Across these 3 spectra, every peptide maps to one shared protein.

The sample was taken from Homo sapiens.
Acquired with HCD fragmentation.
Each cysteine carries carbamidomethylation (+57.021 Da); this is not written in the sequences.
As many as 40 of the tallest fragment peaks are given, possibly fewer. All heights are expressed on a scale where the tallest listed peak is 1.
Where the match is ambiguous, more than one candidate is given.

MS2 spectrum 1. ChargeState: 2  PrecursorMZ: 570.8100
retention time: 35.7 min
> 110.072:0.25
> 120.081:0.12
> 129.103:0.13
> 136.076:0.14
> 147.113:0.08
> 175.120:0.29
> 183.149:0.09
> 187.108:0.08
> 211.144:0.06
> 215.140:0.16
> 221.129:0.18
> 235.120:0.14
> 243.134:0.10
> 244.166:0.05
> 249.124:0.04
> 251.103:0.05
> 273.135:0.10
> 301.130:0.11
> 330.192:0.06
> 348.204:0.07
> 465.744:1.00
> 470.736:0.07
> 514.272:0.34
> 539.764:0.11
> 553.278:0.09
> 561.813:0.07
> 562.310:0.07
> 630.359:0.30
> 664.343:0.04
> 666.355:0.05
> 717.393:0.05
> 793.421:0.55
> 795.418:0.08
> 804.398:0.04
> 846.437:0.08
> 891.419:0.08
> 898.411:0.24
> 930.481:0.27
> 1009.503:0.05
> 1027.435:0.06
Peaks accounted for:
ion	m/z
y1 +R	175.120
y5	630.359
y6 +Y	793.421
y7 +H	930.481
y7++	465.744
y8++ +P	514.272
b2 +LP	211.144
b3 +H	348.204
b3-H2O	330.192
a2	183.149
precursor-H2O++	561.813
internal IE-CO	215.140
internal PH	235.120
internal IE	243.134
internal HY-CO	273.135
internal HY	301.130
imm. H	110.072
imm. Y	136.076
precursor-H2O++ iso1	562.310
Sequence: LPHYNVIER
Certainty: firm

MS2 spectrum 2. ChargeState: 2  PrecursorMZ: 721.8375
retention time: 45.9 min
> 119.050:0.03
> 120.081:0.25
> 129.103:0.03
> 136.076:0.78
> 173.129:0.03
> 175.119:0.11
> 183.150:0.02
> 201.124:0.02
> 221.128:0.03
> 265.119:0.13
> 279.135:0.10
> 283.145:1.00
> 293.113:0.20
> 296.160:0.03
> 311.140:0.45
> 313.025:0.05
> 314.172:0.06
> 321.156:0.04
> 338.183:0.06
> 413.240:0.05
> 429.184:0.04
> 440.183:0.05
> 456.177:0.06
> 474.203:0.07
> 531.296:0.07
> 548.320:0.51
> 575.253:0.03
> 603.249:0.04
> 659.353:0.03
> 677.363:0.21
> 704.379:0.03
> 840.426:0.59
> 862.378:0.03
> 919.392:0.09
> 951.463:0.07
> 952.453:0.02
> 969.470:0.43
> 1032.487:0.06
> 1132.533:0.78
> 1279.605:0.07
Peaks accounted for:
ion	m/z
y1 +R	175.119
y2 +Y	338.183
y4 +PI	548.320
y5 +E	677.363
y6 +Y	840.426
y7 +E	969.470
y8 +Y	1132.533
y9 +F	1279.605
b2 +YF	311.140
b3 +Y	474.203
b4 +E	603.249
y2-NH3	321.156
y4-NH3	531.296
y5-H2O	659.353
y7-H2O	951.463
a2	283.145
a4	575.253
internal YE-CO	265.119
internal YE	293.113
internal FYE	440.183
internal YEY	456.177
imm. F	120.081
imm. Y	136.076
Sequence: YFYEYEPIYR
Certainty: firm

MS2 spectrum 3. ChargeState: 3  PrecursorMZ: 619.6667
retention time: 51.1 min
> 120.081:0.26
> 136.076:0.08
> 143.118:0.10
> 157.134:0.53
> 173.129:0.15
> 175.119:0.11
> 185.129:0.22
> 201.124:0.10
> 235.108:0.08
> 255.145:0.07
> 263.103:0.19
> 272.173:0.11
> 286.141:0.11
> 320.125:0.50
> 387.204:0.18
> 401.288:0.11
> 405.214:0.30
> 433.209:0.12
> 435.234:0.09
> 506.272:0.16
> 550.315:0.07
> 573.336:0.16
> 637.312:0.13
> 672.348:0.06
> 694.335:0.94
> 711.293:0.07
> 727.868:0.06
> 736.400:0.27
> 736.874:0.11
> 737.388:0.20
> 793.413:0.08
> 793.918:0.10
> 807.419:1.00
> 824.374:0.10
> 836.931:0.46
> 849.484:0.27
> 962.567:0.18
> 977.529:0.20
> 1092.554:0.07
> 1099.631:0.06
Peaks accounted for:
ion	m/z
y1 +R	175.119
y3 +II	401.288
y5 +GD	573.336
y6 +Y	736.400
y7 +L	849.484
y8 +L	962.567
y9 +H	1099.631
y9++	550.315
y11++ +DE	672.348
y12++ +E	736.874
y13++ +L	793.413
y14++ +S	836.931
b2 +AL	185.129
y12-H2O++	727.868
a2	157.134
internal GDI	286.141
imm. Y	136.076
y13++ iso1	793.918
Sequence: ALSLEDEHLLYGDIIR
Certainty: firm

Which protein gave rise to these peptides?
UDP-GalNAc:beta-1,3-N-acetylgalactosaminyltransferase 1 (B3GALNT1, O75752).

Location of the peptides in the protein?
LPHYNVIER (38-46), YFYEYEPIYR (51-60), ALSLEDEHLLYGDIIR (130-145).

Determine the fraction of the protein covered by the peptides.
Out of 331 residues, 35; that is 11%.